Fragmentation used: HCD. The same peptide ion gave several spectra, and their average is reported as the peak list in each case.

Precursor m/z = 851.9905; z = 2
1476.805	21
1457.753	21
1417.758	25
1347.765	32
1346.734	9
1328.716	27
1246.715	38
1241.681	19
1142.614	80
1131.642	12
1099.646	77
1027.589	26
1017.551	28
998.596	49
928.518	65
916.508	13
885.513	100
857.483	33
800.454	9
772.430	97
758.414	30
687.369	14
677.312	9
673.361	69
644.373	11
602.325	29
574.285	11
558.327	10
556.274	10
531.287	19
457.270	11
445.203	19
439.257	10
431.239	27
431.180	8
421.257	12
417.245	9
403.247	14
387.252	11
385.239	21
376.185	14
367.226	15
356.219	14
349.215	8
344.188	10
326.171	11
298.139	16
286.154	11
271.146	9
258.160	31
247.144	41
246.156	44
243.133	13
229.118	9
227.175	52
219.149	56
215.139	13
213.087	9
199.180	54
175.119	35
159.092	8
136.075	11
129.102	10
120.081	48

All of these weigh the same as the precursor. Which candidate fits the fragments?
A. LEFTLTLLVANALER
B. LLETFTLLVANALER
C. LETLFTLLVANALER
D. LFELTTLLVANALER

Result: B, LLETFTLLVANALER.

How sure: firm
Explained peaks: 120.08 (imm F), 175.12 (y1), 199.18 (a2), 215.14 (int. TL), 227.18 (b2), 243.13 (int. LE), 286.15 (y2-H2O), 356.22 (b3), 417.25 (y3), 439.26 (b4-H2O), 457.27 (b4), 602.33 (y5), 673.36 (y6), 687.37 (b6-H2O), 772.43 (y7), 800.45 (b7-H2O), 885.51 (y8), 998.60 (y9), 1099.65 (y10), 1246.72 (y11), 1347.77 (y12), 1476.81 (y13)